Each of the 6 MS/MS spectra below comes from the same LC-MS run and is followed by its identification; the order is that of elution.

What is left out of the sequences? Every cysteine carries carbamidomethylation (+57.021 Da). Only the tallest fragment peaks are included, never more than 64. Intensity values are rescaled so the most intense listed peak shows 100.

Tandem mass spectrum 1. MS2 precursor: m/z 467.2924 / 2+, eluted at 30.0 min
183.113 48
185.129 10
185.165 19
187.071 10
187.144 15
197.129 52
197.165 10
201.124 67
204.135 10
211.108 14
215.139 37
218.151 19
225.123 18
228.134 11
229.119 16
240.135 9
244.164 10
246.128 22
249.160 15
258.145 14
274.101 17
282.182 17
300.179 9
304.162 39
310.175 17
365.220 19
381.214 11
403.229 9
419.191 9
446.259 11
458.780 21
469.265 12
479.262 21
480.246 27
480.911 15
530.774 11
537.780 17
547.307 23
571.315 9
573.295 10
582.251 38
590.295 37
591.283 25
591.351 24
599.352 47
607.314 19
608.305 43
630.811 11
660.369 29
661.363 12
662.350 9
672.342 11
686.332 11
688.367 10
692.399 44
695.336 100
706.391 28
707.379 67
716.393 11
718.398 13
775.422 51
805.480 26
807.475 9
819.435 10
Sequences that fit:
#1 KLTPLAYK, 0.90
Backbone bonds with an ion: 5 of 7
Protein match: Sonic hedgehog protein (SHH, Q15465)
Protein positions: 38-45
Observed mass: 932.570 Da
Residues the ladder does not order: P4-L5, Y7-K8
Ions assigned:
183.113 48 ?
185.129 10 ?
185.165 19 ?
187.071 10 ?
187.144 15 ?
197.129 52 ?
197.165 10 ?
201.124 67 ?
204.135 10 ?
211.108 14 ?
215.139 37 ?
218.151 19 ?
225.123 18 ?
228.134 11 ?
229.119 16 ?
240.135 9 ?
244.164 10 ?
246.128 22 ?
249.160 15 ?
258.145 14 ?
274.101 17 ?
282.182 17 ?
300.179 9 ?
304.162 39 ?
310.175 17 y2
365.220 19 ?
381.214 11 y3
403.229 9 ?
419.191 9 ?
446.259 11 ?
458.780 21 precursor-NH3^2
469.265 12 ?
479.262 21 ?
480.246 27 ?
480.911 15 ?
530.774 11 ?
537.780 17 ?
547.307 23 ?
571.315 9 ?
573.295 10 ?
582.251 38 ?
590.295 37 ?
591.283 25 ?
591.351 24 y5
599.352 47 ?
607.314 19 ?
608.305 43 ?
630.811 11 ?
660.369 29 ?
661.363 12 ?
662.350 9 ?
672.342 11 ?
686.332 11 ?
688.367 10 ?
692.399 44 y6
695.336 100 ?
706.391 28 ?
707.379 67 ?
716.393 11 ?
718.398 13 ?
775.422 51 ?
805.480 26 y7
807.475 9 ?
819.435 10 ?

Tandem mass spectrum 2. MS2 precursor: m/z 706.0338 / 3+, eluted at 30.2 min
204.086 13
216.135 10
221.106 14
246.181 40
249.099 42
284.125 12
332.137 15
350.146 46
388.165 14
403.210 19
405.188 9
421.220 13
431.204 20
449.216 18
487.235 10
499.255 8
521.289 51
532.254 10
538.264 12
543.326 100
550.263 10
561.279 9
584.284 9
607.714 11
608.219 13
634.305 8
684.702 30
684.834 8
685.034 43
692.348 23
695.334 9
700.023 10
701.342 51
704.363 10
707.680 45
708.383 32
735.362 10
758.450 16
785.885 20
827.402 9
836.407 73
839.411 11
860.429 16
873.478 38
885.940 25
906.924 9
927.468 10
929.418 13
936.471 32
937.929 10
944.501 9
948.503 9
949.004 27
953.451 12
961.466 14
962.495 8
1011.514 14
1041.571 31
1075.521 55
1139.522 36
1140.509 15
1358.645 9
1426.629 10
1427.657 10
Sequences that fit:
#1 TGRVM(ox)LGETNPADSKPGTIR, 0.90
Backbone bonds with an ion: 7 of 19
Observed mass: 2115.080 Da
Residues the ladder does not order: T1-M5, L6-E8, P11-A12, S14-K15, P16-R20
Ions assigned:
204.086 13 ?
216.135 10 ?
221.106 14 ?
246.181 40 ?
249.099 42 ?
284.125 12 int PAD
332.137 15 ?
350.146 46 ?
388.165 14 ?
403.210 19 int RVM(ox)
405.188 9 ?
421.220 13 ?
431.204 20 ?
449.216 18 ?
487.235 10 ?
499.255 8 int PADSK
521.289 51 y10^2
532.254 10 ?
538.264 12 b10^2
543.326 100 y5
550.263 10 ?
561.279 9 b5
584.284 9 ?
607.714 11 ?
608.219 13 ?
634.305 8 ?
684.702 30 precursor-CH4SO^3
684.834 8 y13-NH3^2
685.034 43 precursor-CH4SO^3 iso1
692.348 23 ?
695.334 9 ?
700.023 10 precursor-H2O^3
701.342 51 ?
704.363 10 ?
707.680 45 ?
708.383 32 ?
735.362 10 ?
758.450 16 y7
785.885 20 ?
827.402 9 b16-NH3^2
836.407 73 ?
839.411 11 ?
860.429 16 b8
873.478 38 y8
885.940 25 ?
906.924 9 ?
927.468 10 ?
929.418 13 ?
936.471 32 ?
937.929 10 ?
944.501 9 ?
948.503 9 ?
949.004 27 ?
953.451 12 ?
961.466 14 b9
962.495 8 b19-H2O^2
1011.514 14 ?
1041.571 31 y10
1075.521 55 b10
1139.522 36 ?
1140.509 15 ?
1358.645 9 b13
1426.629 10 ?
1427.657 10 b14-H2O

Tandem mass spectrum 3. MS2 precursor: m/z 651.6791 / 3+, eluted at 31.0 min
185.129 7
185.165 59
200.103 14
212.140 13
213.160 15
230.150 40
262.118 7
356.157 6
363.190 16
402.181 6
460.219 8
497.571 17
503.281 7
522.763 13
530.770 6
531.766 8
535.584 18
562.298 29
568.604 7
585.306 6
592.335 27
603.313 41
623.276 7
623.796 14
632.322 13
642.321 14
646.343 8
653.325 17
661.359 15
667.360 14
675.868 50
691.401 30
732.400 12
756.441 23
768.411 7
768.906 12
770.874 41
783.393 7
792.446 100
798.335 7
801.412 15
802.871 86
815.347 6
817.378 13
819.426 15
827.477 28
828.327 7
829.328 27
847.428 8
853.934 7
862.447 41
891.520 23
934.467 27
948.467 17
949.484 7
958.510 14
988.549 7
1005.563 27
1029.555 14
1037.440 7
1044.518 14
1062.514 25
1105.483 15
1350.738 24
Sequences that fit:
#1 TKSTGGAPTFNVTVTKTDK, 0.99
Backbone bonds with an ion: 10 of 18
Protein match: Profilin-1 (PFN1, P07737)
Protein positions: 90-108
Observed mass: 1952.015 Da
Residues the ladder does not order: T1-K2, S3-T4, G5-A7, P8-T9, T15-K16, T17-K19
Ions assigned:
185.129 7 ?
185.165 59 ?
200.103 14 ?
212.140 13 b2-H2O
213.160 15 ?
230.150 40 b2
262.118 7 int FN
356.157 6 ?
363.190 16 y3
402.181 6 ?
460.219 8 int PTFN
497.571 17 ?
503.281 7 y9^2
522.763 13 b11-H2O^2
530.770 6 ?
531.766 8 b11^2
535.584 18 ?
562.298 29 ?
568.604 7 ?
585.306 6 b7-H2O
592.335 27 y5
603.313 41 b7
623.276 7 ?
623.796 14 ?
632.322 13 ?
642.321 14 ?
646.343 8 ?
653.325 17 ?
661.359 15 ?
667.360 14 y12-NH3^2
675.868 50 y12^2
691.401 30 y6
732.400 12 ?
756.441 23 ?
768.411 7 y15^2
768.906 12 y15^2 iso1
770.874 41 ?
783.393 7 b9-H2O
792.446 100 y7
798.335 7 ?
801.412 15 b9
802.871 86 ?
815.347 6 ?
817.378 13 ?
819.426 15 ?
827.477 28 ?
828.327 7 ?
829.328 27 ?
847.428 8 ?
853.934 7 y17-NH3^2
862.447 41 y17^2
891.520 23 y8
934.467 27 ?
948.467 17 b10
949.484 7 ?
958.510 14 ?
988.549 7 y9-NH3
1005.563 27 y9
1029.555 14 ?
1037.440 7 ?
1044.518 14 b11-H2O
1062.514 25 b11
1105.483 15 ?
1350.738 24 y12

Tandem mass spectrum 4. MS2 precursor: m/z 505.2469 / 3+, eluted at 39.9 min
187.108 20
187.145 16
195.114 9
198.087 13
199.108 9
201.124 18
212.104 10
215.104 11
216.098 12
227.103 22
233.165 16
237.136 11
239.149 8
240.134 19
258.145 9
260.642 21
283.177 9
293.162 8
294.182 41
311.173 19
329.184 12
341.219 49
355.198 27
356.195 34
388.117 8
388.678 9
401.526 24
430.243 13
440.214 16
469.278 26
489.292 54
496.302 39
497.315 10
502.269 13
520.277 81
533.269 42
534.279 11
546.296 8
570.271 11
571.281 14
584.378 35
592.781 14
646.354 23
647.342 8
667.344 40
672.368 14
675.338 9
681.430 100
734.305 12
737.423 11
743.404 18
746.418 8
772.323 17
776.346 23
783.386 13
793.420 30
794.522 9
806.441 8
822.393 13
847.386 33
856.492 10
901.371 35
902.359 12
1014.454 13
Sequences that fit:
#1 IKEEM(ox)EAFPEKF, 0.90
Backbone bonds with an ion: 5 of 11
Protein match: Proteasome assembly chaperone 4 (PSMG4, Q5JS54)
Protein positions: 112-123
Observed mass: 1512.719 Da
Residues the ladder does not order: I1-E4, M5-E6, P9-E10, K11-F12
Ions assigned:
187.108 20 ?
187.145 16 ?
195.114 9 ?
198.087 13 ?
199.108 9 ?
201.124 18 ?
212.104 10 ?
215.104 11 ?
216.098 12 ?
227.103 22 ?
233.165 16 ?
237.136 11 ?
239.149 8 ?
240.134 19 ?
258.145 9 ?
260.642 21 y4^2
283.177 9 ?
293.162 8 ?
294.182 41 y2
311.173 19 ?
329.184 12 ?
341.219 49 ?
355.198 27 int PEK
356.195 34 ?
388.117 8 ?
388.678 9 b6^2
401.526 24 ?
430.243 13 ?
440.214 16 ?
469.278 26 ?
489.292 54 ?
496.302 39 ?
497.315 10 ?
502.269 13 y4-H2O
520.277 81 y4
533.269 42 ?
534.279 11 ?
546.296 8 ?
570.271 11 ?
571.281 14 ?
584.378 35 ?
592.781 14 ?
646.354 23 ?
647.342 8 ?
667.344 40 y5
672.368 14 ?
675.338 9 ?
681.430 100 ?
734.305 12 ?
737.423 11 ?
743.404 18 ?
746.418 8 ?
772.323 17 ?
776.346 23 b6
783.386 13 b7-CH4SO
793.420 30 ?
794.522 9 ?
806.441 8 ?
822.393 13 ?
847.386 33 b7
856.492 10 ?
901.371 35 ?
902.359 12 ?
1014.454 13 y8

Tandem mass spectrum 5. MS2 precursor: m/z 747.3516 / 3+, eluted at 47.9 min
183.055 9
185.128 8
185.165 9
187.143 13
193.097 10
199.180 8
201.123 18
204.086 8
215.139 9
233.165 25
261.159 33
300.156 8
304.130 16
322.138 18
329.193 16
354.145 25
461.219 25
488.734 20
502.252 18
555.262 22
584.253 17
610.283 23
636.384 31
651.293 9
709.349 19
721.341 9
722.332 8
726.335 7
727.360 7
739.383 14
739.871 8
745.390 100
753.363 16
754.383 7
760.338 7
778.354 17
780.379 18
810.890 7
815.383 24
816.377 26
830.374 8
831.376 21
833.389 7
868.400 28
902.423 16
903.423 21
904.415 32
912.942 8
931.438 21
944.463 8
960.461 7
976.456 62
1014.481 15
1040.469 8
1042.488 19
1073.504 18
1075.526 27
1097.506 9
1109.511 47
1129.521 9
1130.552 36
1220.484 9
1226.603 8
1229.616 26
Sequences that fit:
#1 GYTLADNGKACIPTGPYPCGK, 0.90
Backbone bonds with an ion: 7 of 20
Protein match: Coagulation factor X (F10, P00742)
Protein positions: 154-174
Observed mass: 2239.033 Da
Residues the ladder does not order: G1-T3, A5-N7, G8-I12, P13-T14, P16-Y17, P18-K21
Ions assigned:
183.055 9 ?
185.128 8 ?
185.165 9 ?
187.143 13 ?
193.097 10 a2
199.180 8 ?
201.123 18 ?
204.086 8 ?
215.139 9 ?
233.165 25 ?
261.159 33 ?
300.156 8 ?
304.130 16 b3-H2O
322.138 18 b3
329.193 16 ?
354.145 25 ?
461.219 25 y4
488.734 20 y9^2
502.252 18 ?
555.262 22 ?
584.253 17 ?
610.283 23 ?
636.384 31 ?
651.293 9 ?
709.349 19 ?
721.341 9 y6
722.332 8 ?
726.335 7 ?
727.360 7 ?
739.383 14 ?
739.871 8 ?
745.390 100 ?
753.363 16 y14^2
754.383 7 ?
760.338 7 ?
778.354 17 y7
780.379 18 ?
810.890 7 ?
815.383 24 ?
816.377 26 ?
830.374 8 ?
831.376 21 ?
833.389 7 ?
868.400 28 ?
902.423 16 b9-H2O
903.423 21 y17^2
904.415 32 ?
912.942 8 ?
931.438 21 ?
944.463 8 ?
960.461 7 ?
976.456 62 y9
1014.481 15 ?
1040.469 8 ?
1042.488 19 ?
1073.504 18 ?
1075.526 27 ?
1097.506 9 ?
1109.511 47 ?
1129.521 9 ?
1130.552 36 ?
1220.484 9 ?
1226.603 8 ?
1229.616 26 ?

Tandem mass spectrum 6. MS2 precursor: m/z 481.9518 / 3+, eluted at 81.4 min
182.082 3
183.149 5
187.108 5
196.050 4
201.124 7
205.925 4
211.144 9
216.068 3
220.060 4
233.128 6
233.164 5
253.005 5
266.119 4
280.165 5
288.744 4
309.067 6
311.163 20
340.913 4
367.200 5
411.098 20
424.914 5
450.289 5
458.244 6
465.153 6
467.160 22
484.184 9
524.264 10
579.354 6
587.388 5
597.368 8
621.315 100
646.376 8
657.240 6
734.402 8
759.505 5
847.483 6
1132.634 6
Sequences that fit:
#1 VSSLPLLLPYWR, 0.90
Backbone bonds with an ion: 5 of 11
Protein match: Isoamyl acetate-hydrolyzing esterase 1 homolog (IAH1, Q2TAA2)
Protein positions: 220-231
Observed mass: 1442.834 Da
Residues the ladder does not order: V1-S2, S3-L6, Y10-R12
Ions assigned:
182.082 3 ?
183.149 5 int LP-CO
187.108 5 b2
196.050 4 ?
201.124 7 int SL
205.925 4 ?
211.144 9 int LP
216.068 3 ?
220.060 4 ?
233.128 6 ?
233.164 5 ?
253.005 5 ?
266.119 4 ?
280.165 5 ?
288.744 4 ?
309.067 6 ?
311.163 20 y4^2
340.913 4 ?
367.200 5 ?
411.098 20 ?
424.914 5 ?
450.289 5 ?
458.244 6 ?
465.153 6 ?
467.160 22 ?
484.184 9 ?
524.264 10 y3
579.354 6 b6-H2O
587.388 5 ?
597.368 8 b6
621.315 100 y4
646.376 8 ?
657.240 6 ?
734.402 8 y5
759.505 5 ?
847.483 6 y6
1132.634 6 ?

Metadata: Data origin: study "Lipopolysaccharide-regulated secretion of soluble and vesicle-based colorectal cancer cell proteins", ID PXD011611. Derived from Homo sapiens. Conditions of this sample: health: colorectal cancer. Digestion enzyme: trypsin. Spectra from Q Exactive, fragmentation method HCD.